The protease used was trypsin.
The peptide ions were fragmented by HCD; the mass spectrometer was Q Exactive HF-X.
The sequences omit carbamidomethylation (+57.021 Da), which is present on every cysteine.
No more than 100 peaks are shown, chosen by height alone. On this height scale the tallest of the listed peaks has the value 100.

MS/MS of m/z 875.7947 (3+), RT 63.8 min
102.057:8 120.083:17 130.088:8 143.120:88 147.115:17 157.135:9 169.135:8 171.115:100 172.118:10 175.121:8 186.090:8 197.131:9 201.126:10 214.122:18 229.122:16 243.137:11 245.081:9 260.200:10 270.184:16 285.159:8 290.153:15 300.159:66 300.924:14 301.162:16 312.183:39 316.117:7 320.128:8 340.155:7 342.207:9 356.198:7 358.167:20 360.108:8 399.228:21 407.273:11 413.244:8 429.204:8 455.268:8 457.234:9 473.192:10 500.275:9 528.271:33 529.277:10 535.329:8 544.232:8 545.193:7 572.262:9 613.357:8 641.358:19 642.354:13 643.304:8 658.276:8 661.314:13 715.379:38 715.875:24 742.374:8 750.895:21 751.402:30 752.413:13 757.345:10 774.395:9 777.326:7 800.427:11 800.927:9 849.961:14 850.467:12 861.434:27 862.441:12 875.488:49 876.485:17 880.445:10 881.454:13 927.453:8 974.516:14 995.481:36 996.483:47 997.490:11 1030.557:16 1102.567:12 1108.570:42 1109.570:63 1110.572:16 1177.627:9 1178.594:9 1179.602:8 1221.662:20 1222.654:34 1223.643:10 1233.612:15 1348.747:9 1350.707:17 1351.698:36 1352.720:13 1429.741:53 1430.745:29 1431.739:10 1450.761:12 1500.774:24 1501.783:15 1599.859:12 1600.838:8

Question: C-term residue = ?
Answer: Arginine, i.e. R.

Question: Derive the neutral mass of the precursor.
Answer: 2624.362 Da. Working: subtract the proton mass 1.00728 from the m/z, then multiply by 3.

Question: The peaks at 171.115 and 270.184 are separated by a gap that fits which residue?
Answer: The gap comes to 99.069. The residue that fits is valine (V), residue mass 99.068.

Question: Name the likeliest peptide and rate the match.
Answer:
1. AVVNADDEIVVAPVMQLSLSFDHR, very high

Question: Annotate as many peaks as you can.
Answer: 102.06 [imm. E]; 120.08 [imm. F]; 143.12 [a2+]; 169.14 [internal PV-CO]; 171.12 [b2+]; 172.12 [b2+ 13C]; 175.12 [y1+]; 186.09 [internal NA]; 197.13 [internal PV]; 201.13 [internal LS]; 214.12 [internal VN]; 243.14 [internal EI]; 245.08 [internal DE]; 270.18 [b3+]; 285.16 [internal VNA]; 312.18 [y2+]; 340.16 [internal DEI-H2O]; 342.21 [internal EIV]; 358.17 [internal DEI]; 360.11 [internal DDE]; 455.27 [b5+]; 457.23 [internal DEIV]; 473.19 [internal DDEI]; 643.30 [y5-H2O+]; 661.31 [y5+]; 715.38 [y12++]; 715.88 [y12++ 13C]; 742.37 [y13-NH3++]; 750.90 [y13++]; 774.40 [y6+]; 800.43 [y14++]; 800.93 [y14++ 13C]; 849.96 [y15++]; 850.47 [y15++ 13C]; 861.43 [y7+]; 862.44 [y7+ 13C]; 927.45 [b9+]; 974.52 [y8+]; 1102.57 [y9+]; 1108.57 [b11-NH3+]; 1178.59 [y21++]; 1233.61 [y10+]; 1429.74 [y12+]; 1430.75 [y12+ 13C]; 1431.74 [y12+ 13C2]; 1500.77 [y13+]; 1501.78 [y13+ 13C]; 1599.86 [y14+]
Probable co-eluting peptide: GIEVEILDESEQFLK [z=2] - 147.12 [y1+]; 260.20 [y2+]; 300.16 [b3+]; 399.23 [b4+]; 528.27 [b5+]; 535.33 [y4+]; 641.36 [b6+]; 751.40 [y6+]; 880.45 [y7+]; 995.48 [y8+]